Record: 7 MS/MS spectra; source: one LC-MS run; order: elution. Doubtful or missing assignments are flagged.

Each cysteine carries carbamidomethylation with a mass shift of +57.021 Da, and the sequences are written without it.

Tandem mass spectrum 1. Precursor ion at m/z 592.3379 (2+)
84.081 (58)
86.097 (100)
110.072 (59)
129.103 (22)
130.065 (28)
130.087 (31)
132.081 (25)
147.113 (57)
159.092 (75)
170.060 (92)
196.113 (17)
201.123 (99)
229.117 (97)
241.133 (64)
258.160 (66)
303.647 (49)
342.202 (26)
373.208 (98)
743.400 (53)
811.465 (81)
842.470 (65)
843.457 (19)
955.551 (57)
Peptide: DLLVVRDPEK [high, 99%]
Modified residues: none
Theoretical neutral mass: 1182.6608 Da
Assignments:
y1	147.11
y3	373.21
y6	743.40
y7	842.47
y8	955.55
b2	229.12
b3	342.20
b7	811.47
y1-H2O	129.10
y1-NH3	130.09
a2	201.12
imm. K-NH3	84.08
imm. L/I	86.10

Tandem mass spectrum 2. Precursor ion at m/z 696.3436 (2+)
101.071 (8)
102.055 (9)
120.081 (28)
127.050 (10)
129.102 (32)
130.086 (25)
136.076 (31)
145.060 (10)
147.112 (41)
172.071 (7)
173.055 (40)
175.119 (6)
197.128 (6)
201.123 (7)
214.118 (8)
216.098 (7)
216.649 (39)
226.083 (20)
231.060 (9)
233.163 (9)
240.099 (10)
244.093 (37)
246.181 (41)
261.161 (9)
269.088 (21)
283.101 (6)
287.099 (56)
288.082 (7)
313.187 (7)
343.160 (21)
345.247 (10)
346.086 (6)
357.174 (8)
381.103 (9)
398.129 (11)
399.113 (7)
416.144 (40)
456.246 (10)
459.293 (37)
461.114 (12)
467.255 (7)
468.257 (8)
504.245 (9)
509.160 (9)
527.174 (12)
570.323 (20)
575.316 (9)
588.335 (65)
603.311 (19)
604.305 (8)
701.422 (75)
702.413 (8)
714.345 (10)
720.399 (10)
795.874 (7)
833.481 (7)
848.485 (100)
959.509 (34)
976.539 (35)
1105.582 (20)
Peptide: N[Deamidated]GNEQFIENVVK [fairly high, 95%]
Modified residues: deamidation on N1
Theoretical neutral mass: 1390.6729 Da
Assignments:
y1	147.11
y2	246.18
y3	345.25
y4	459.29
y5	588.34
y6	701.42
y7	848.49
y8	976.54
y9	1105.58
b2	173.06
b3	287.10
b4	416.14
y1-H2O	129.10
y1-NH3	130.09
y5-H2O	570.32
y8-NH3	959.51
b3-H2O	269.09
b4-H2O	398.13
b4-NH3	399.11
b5-NH3	527.17
a2	145.06
int. GN	172.07
int. NV	214.12
int. NE-CO	216.10
int. NE-H2O	226.08
int. FI-CO	233.16
int. NE	244.09
int. FI	261.16
int. NVV	313.19
int. ENV	343.16
int. IEN	357.17
int. IENV	456.25
int. FIEN	504.25
imm. Q	101.07
imm. E	102.06
imm. F	120.08

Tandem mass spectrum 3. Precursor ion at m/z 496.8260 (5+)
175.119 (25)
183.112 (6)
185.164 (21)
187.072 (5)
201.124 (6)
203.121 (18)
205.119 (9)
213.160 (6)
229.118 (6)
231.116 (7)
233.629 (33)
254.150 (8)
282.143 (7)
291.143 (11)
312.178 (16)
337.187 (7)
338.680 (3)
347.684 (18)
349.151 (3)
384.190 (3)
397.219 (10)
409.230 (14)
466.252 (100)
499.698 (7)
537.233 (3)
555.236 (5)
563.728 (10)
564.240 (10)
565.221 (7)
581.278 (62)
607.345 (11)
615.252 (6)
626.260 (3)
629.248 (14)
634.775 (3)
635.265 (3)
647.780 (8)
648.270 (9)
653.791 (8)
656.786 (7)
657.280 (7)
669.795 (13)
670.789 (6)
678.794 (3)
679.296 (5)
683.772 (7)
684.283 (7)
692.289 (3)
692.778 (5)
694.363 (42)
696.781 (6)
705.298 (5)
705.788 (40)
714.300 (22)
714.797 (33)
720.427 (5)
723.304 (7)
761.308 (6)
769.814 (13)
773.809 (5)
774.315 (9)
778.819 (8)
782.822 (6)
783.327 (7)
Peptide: EGLMTTIHAYTGDQMVLDGPHR and a calcium ion in place of two protons (+37.947 Da), position not fixed by the fragments [low, 40%] / something unlisted [low, 60%]
Assignments:
y1	175.12
y2	312.18
y3	409.23
y3^2+	205.12
y4	466.25
y4^2+	233.63
y5	581.28
y5^2+	291.14
y6	694.36
y6^2+	347.68
y7^2+	397.22
b2	187.07
b13^2+	714.80
b14^2+	778.82
y6-H2O^2+	338.68
b3-H2O	282.14
b13-H2O^2+	705.79
b14-H2O^2+	769.81
int. VL-CO	185.16
int. LD-CO	201.12
int. MV-CO	203.12
int. VL	213.16
int. LD	229.12
int. MV	231.12

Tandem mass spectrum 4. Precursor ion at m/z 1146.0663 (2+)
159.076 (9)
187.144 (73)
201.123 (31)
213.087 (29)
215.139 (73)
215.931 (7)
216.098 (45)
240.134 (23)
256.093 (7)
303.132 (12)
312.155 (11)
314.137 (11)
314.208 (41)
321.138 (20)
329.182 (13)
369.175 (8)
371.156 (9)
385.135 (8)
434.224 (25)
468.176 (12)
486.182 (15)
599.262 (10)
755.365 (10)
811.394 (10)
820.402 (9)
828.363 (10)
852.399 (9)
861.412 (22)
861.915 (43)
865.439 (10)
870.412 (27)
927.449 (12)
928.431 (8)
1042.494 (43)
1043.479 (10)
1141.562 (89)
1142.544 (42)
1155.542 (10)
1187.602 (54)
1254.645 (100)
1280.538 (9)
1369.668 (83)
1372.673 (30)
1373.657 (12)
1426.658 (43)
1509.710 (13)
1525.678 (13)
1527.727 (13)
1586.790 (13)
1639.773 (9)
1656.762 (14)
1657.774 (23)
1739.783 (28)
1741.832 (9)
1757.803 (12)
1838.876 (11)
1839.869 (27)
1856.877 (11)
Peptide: not identified

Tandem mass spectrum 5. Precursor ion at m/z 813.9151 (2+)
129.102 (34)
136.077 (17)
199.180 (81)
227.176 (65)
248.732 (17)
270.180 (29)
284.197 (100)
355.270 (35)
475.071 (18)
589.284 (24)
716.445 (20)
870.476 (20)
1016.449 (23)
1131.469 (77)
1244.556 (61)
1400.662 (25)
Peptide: ILGVLN[Deamidated]GTSNFMMTK [fairly high, 90%]
Modified residues: deamidation on N6
Theoretical neutral mass: 1625.8157 Da
Assignments:
y9	1016.45
y10	1131.47
y11	1244.56
y13	1400.66
b2	227.18
b3	284.20
y1-H2O	129.10
a2	199.18
int. LGV	270.18

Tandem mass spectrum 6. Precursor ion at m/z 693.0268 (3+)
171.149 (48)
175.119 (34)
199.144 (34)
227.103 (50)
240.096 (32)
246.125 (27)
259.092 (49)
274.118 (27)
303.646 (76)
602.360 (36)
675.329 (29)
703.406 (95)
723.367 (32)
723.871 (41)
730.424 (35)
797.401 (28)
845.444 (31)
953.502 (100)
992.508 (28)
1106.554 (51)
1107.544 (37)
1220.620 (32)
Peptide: EQLIFPEIN[Deamidated]FDNVDKVR [fairly high, 95%]
Modified residues: deamidation on N9
Theoretical neutral mass: 2076.0528 Da
Assignments:
y1	175.12
y6	730.42
y7	845.44
y8	992.51
y9	1107.54
y10	1220.62
y11^2+	675.33
y12^2+	723.87
y13^2+	797.40
b2-H2O	240.10
b8-NH3	953.50
int. PE	227.10

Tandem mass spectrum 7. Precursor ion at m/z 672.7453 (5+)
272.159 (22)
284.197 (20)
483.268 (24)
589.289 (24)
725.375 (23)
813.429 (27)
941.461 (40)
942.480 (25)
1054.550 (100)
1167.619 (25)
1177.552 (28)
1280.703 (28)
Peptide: SAIPFDKDRN[Deamidated]GFVM[Oxidation]GEGAAVLILESLEHAQK [low, 50%] / SAIPFDKDRNGFVM[Oxidation]GEGAAVLILESLEHAQK isolated at M+1 [very low, 10%] / something unlisted [low, 40%]
Assignments for the leading candidate:
y4	483.27
y6	725.38
y8	941.46
y9	1054.55
y10	1167.62
y11	1280.70
b3	272.16
int. AVL	284.20

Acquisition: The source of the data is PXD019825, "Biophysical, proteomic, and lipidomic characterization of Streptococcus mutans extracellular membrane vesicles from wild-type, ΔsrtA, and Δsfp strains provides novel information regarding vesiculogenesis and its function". In terms of species, the sample is from Streptococcus mutans serotype C. The sample: material: cytoplasmic membrane; medium: Terleckyj defined medium; genotype: sfp deletion. Cleaved with trypsin. MS instrument: Q Exactive HF.